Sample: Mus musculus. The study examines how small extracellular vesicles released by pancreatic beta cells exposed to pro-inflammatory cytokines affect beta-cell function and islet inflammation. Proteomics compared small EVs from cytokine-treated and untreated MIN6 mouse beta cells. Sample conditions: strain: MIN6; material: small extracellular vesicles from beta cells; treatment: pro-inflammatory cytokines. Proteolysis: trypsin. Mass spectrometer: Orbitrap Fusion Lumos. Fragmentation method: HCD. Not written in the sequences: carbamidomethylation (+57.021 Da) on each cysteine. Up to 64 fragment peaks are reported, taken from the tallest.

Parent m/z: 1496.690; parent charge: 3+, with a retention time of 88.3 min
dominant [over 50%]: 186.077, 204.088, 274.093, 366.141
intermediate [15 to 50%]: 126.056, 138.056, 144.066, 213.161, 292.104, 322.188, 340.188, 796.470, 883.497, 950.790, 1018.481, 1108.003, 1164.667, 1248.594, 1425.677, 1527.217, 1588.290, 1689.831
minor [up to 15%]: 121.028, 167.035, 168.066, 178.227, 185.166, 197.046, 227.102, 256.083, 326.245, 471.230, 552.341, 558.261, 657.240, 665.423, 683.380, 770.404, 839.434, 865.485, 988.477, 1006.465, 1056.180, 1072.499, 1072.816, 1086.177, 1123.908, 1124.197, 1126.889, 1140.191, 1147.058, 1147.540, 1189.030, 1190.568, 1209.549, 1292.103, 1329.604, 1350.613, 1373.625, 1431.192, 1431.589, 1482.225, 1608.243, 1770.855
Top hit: no peptide assigned